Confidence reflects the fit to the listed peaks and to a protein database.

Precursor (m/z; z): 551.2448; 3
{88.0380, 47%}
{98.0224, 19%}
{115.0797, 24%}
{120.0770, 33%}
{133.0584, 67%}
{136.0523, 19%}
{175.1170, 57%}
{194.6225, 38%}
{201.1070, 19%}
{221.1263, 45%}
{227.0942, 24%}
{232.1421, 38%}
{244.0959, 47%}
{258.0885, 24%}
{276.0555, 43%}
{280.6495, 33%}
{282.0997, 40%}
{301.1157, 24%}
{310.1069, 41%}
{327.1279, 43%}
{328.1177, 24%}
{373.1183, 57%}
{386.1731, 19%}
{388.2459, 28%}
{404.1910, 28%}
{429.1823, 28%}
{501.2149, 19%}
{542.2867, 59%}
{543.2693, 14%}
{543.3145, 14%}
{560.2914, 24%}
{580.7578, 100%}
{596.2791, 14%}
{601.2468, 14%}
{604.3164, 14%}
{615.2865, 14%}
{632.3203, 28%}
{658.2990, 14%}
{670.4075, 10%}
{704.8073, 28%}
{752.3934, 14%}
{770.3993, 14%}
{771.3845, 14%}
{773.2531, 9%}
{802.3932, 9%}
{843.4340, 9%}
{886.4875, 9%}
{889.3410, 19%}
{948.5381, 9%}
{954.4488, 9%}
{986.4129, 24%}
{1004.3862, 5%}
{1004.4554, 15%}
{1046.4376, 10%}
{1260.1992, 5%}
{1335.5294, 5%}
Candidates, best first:
1) DQTFPC(+57.02)DLDGDGRR	90%
Elemental formula: C66H102N22O26S | Precursor error: +4.2 ppm | Explained intensity: 48% | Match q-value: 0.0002
Identified fragments: 580.7578 (y10++) | 542.2867 (y5-H2O) | 175.1170 (y1) | 373.1183 (int(PC(+57.02)D)) | 88.0380 (a1) | 244.0959 (b2) | 327.1279 (b3-H2O) | 194.6225 (y3++) | 280.6495 (y5++) | 388.2459 (y3) | 704.8073 (y12++) | 258.0885 (int(PC(+57.02))) | 328.1177 (b3-NH3) | 560.2914 (y5) | 386.1731 (int(GDGR)) | 543.2693 (y5-NH3) | 658.2990 (y6-NH3) | 770.3993 (y7-H2O) | 771.3845 (y7-NH3) | 1046.4376 (y9-NH3)

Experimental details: Digest: trypsin.